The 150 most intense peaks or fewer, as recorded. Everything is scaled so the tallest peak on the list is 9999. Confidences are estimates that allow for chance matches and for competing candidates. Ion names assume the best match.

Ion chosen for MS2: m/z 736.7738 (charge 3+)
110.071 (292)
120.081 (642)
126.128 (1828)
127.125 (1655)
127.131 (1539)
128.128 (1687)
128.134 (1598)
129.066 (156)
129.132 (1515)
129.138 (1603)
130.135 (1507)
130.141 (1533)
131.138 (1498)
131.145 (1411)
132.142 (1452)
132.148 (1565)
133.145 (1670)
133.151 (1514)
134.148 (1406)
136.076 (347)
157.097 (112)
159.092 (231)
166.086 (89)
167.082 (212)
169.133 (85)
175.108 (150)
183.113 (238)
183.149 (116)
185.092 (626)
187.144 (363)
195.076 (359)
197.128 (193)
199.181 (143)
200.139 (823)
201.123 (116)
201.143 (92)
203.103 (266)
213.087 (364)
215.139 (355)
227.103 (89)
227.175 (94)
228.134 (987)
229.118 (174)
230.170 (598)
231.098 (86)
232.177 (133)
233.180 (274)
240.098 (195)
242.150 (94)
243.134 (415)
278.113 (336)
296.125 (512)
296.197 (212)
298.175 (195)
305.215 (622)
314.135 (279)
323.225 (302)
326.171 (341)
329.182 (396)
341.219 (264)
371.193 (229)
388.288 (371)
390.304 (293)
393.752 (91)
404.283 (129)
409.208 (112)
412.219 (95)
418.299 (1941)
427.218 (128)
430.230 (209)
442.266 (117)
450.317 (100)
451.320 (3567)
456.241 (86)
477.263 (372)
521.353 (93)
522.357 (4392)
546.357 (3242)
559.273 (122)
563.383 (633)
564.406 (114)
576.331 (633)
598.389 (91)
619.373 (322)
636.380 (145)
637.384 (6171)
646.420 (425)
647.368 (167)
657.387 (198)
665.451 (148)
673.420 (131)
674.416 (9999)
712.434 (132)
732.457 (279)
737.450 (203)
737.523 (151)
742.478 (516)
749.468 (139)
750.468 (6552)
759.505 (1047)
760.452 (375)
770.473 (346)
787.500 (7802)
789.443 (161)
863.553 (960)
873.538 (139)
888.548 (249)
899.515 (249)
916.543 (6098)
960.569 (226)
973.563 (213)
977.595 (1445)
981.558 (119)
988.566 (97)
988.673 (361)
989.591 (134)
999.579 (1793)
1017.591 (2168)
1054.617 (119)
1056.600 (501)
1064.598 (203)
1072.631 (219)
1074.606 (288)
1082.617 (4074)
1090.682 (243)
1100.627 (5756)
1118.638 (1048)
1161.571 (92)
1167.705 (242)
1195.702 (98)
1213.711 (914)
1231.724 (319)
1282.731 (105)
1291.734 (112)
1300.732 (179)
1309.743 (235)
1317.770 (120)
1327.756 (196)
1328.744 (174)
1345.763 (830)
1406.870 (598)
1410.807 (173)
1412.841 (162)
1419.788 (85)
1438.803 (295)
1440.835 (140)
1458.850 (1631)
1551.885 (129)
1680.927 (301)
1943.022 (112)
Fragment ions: reporter (126.128), reporter (127.125), reporter (127.131), reporter (128.128), reporter (128.134), reporter (129.132), reporter (129.138), reporter (130.135), reporter (130.141), reporter (131.138), reporter (131.145), reporter (132.142), reporter (132.148), reporter (133.145), reporter (133.151), reporter (134.148), internal-TT-28 (175.108), internal-TT-18 (185.092), internal-TL-28 (187.144), internal-TL-18 (197.128), internal-IL-28 (199.181), internal-LN-28 (200.139), internal-LD-28 (201.123), internal-LN-28 M+1 (201.143), internal-TT (203.103), internal-ET-18 (213.087), internal-TL (215.139), internal-IL (227.175), internal-LN (228.134), internal-LD (229.118), internal-ET (231.098), internal-QI (242.150), internal-IE (243.134), tag ion (305.215), internal-TLN (329.182), internal-LNI (341.219), internal-QIE (371.193), a(1) (390.304), b(1) (418.299), internal-TTLN (430.230), internal-TLNI (442.266), y(1) (451.320), y(2) (522.357), b(2) (546.357), y(3)-18 (619.373), y(3) (637.384), a(3) (646.420), b(3)-17 (657.387), b(3) (674.416), y(4)-18 (732.457), y(4) (750.468), a(4) (759.505), b(4)-17 (770.473), b(4) (787.500), y(5) (863.553), a(5) (888.548), b(5)-17 (899.515), b(5) (916.543), y(6)-17 (960.569), y(6) (977.595), a(6) (989.591), b(6)-18 (999.579), b(6) (1017.591), y(7) (1090.682), b(7)-18 (1100.627), b(7) (1118.638), b(8)-18 (1213.711), b(8) (1231.724), a(9) (1317.770), b(9)-18 (1327.756), b(9) (1345.763), b(10)-18 (1440.835), b(10) (1458.850)
ID: [TMTpro]-IQQIETTLNILDAK[TMTpro]
Assignment confidence: very high
Modified residues: a TMTpro tag on the N-terminus and a TMTpro tag on K14
Formula: C86[13C]14H172N20[15N]4O30
Share of listed intensity explained: 83%
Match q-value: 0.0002
Order not shown by the fragments: none

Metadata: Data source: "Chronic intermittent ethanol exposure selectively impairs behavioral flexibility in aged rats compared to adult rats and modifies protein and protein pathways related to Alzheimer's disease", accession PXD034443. Source organism: Rattus norvegicus. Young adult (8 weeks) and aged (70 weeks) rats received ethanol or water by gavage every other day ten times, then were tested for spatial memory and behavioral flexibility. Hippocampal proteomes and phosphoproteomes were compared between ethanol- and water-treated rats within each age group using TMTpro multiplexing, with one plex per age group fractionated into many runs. Conditions of this sample: material: hippocampus; time: young adult (8 weeks old at start); tmt mix: ethanol gavage and water gavage rats; fraction: 8. The sample was digested using trypsin. What were the spectra measured on? Q Exactive HF.